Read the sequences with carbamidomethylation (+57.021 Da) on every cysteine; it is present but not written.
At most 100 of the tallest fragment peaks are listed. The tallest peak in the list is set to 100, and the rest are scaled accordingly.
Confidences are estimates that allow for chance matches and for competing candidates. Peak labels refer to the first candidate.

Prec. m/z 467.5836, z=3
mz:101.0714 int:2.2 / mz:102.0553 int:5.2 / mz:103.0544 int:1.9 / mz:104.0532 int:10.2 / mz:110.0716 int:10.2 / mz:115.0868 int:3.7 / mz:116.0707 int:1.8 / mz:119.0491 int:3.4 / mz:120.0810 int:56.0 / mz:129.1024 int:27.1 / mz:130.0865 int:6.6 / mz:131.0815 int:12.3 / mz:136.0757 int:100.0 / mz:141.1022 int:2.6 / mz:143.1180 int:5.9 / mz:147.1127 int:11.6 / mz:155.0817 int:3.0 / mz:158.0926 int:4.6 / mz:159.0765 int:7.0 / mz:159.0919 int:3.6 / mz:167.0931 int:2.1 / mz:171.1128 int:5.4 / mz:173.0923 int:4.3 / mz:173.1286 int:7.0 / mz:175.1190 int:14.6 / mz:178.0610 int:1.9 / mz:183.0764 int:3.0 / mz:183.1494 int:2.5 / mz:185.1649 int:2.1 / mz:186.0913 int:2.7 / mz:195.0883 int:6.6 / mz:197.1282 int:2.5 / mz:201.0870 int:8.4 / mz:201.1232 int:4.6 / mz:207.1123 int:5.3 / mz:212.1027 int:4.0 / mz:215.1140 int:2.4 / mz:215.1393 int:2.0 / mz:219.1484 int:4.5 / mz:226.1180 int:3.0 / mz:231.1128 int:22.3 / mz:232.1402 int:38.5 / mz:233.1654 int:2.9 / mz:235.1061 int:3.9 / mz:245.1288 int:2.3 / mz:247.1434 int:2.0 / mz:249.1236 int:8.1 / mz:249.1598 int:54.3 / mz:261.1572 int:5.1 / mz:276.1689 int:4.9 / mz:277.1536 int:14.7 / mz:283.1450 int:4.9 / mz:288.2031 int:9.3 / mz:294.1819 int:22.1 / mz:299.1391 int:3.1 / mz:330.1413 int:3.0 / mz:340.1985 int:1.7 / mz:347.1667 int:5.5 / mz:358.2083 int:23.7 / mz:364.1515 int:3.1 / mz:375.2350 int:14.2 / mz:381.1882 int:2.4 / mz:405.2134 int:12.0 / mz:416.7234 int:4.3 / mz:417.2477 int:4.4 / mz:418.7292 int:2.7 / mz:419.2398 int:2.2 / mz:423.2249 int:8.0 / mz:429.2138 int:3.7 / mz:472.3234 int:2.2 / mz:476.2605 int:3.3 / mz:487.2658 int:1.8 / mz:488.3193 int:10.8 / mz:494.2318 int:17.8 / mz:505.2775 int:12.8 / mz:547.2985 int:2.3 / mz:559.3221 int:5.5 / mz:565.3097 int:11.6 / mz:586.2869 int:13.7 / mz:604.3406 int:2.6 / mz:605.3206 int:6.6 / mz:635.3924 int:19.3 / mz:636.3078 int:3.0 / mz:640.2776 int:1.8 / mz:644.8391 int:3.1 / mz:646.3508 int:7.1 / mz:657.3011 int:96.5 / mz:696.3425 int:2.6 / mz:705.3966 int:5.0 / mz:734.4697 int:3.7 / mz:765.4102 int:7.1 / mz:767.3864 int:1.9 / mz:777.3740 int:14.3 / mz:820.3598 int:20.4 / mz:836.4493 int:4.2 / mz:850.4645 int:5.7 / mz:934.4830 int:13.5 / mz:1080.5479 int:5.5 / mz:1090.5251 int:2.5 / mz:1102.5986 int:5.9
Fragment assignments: Imm-M 104.0532 | Imm-H 110.0716 | Imm-F 120.0810 | y1-H2O 129.1024 | y1-NH3 130.0865 | y2++ 131.0815 | y1 147.1127 | a2 167.0931 | b2 195.0883 | y2 261.1572 | y3-H2O 340.1985 | y3 358.2083 | b4 381.1882 | b5-H2O 476.2605 | y4-H2O 487.2658 | y4 505.2775 | b6-H2O 547.2985 | b6 565.3097 | y5 604.3406 | b7 696.3425 | y6 705.3966
Peptide call: GHVSLAMTVFPNK (99%)
Mods: none | Bonds covered: 9 of 12 | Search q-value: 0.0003 | Species: Nematostella vectensis | Order not shown by the fragments: G1-H2, V3-S4, L5-A6

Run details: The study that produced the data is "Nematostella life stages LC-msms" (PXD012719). The sample was prepared from Nematostella vectensis. Enzymatic digestion was performed using trypsin. The instrument used was Q Exactive. Multiply charged fragments may be listed at their singly charged m/z, since the data were charge-deconvoluted.